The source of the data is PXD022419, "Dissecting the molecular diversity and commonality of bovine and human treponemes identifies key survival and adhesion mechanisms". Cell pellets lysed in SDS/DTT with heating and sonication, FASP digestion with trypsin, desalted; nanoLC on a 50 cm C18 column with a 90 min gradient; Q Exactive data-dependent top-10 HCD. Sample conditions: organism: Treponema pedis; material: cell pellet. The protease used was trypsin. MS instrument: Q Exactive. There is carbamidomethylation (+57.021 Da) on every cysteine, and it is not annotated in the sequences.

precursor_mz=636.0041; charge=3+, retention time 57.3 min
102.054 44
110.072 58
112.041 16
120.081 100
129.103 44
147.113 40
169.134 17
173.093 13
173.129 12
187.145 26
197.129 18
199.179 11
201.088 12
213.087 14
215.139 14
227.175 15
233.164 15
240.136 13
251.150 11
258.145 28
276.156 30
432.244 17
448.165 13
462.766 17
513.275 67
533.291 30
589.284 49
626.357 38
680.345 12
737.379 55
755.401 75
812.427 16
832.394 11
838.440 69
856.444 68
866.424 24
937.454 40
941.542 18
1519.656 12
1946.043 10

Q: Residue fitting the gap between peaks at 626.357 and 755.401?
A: The gap amounts to 129.044; the matching residue is glutamate (E) at residue mass 129.043.

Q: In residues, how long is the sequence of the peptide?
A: Residue count: 17.

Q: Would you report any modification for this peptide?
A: Nope.

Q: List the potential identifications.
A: RLENLETLAEGFTGVEK
Match confidence: very strong

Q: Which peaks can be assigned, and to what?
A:
102.054  immonium E
120.081  immonium F
129.103  y1-H2O
147.113  y1
173.093  internal AE-CO
187.145  internal TL-CO
197.129  internal TL-H2O
201.088  internal AE
215.139  internal TL
258.145  y2-H2O
276.156  y2
432.244  y4
513.275  b4
533.291  y5
626.357  b5
737.379  y7
755.401  b6
838.440  b7-H2O
856.444  b7
866.424  y8
937.454  y9